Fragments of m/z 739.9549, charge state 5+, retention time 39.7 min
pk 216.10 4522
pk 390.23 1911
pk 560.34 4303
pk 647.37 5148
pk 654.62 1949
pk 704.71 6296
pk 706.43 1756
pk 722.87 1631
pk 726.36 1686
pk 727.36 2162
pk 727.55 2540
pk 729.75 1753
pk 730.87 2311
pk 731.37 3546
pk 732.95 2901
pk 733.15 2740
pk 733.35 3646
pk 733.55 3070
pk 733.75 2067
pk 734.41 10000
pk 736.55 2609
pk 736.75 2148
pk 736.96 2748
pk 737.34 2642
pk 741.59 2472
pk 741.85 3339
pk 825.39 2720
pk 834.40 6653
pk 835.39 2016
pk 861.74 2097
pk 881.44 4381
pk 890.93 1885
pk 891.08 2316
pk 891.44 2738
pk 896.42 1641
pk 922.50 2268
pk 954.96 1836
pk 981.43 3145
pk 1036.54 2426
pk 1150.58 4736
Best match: GTIANDKGEHVSIESEIQSC(+57.02)K(+57.02)STASQM(+15.99)SSGITAAK
How sure: less likely
Identified fragments: 734.41 (y8), 834.40 (b16 2+), 647.37 (y7), 881.44 (y9), 560.34 (y6), 736.96 (parent-NH3 5+ 13C2), 891.44 (b17 2+ 13C), 825.39 (b16-H2O 2+), 736.55 (parent-NH3 5+), 736.75 (parent-NH3 5+ 13C), 390.23 (y4), 890.93 (b17 2+), 954.96 (b18 2+), 726.36 (b14 2+), 896.42 (b25 3+)

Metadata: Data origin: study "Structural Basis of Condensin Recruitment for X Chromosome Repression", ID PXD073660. Sample species: Caenorhabditis elegans. Recombinant proteins cross-linked with 0.5 mM BS3, cross-linked bands excised from SDS-PAGE, in-gel trypsin digest; Vanquish Neo with 50 cm µPAC Neo column, 60 min gradient; Orbitrap Ascend DDA, stepped HCD. The sample: treatment: BS3 cross-linking; dose: 0.5 mM BS3; extract: in-gel trypsin digest of cross-linked bands. The peptides result from digestion with trypsin. The instrument was Orbitrap Ascend.